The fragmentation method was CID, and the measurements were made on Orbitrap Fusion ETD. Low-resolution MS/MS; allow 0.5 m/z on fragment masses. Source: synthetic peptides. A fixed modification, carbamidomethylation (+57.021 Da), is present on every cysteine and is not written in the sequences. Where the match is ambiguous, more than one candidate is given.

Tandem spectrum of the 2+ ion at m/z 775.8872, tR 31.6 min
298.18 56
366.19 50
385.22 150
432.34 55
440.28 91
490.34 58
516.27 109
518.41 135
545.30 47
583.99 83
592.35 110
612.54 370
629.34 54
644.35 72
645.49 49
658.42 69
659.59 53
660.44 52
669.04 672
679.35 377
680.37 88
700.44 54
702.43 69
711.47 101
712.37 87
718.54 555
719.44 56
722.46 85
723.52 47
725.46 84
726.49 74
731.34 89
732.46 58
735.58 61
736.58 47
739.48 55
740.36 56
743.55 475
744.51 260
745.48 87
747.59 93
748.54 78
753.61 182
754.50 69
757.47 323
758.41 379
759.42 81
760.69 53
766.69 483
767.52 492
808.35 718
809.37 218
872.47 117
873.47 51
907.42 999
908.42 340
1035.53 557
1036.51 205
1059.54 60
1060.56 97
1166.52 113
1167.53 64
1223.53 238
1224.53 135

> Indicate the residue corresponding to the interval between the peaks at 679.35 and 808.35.
The peaks are 129.00 apart, matching glutamate (E) with residue mass 129.04.

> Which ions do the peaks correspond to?
y4 = 432.34, y5 = 592.35, y6 = 679.35, y7 = 808.35, y8 = 907.42, y9 = 1035.53, y9^2+ = 518.41, y10 = 1166.52, y10^2+ = 583.99, y11 = 1223.53, y11^2+ = 612.54, y12^2+ = 669.04, y13^2+ = 718.54, b4 = 385.22, b5 = 516.27, b6 = 644.35, b7 = 743.55, b8 = 872.47, b7-H2O = 725.46, precursor-H2O^2+ = 766.69, y6 M+1 = 680.37, b7 M+1 = 744.51, y7 M+1 = 809.37, b8 M+1 = 873.47, y8 M+1 = 908.42, y9 M+1 = 1036.51, y10 M+1 = 1167.53, y11 M+1 = 1224.53

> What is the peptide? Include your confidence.
DVLGMKVESCSVAR, very high, 99%

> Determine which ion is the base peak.
At m/z 907.42: y8, corresponding to the last 8 residues (VESCSVAR), charge 1+.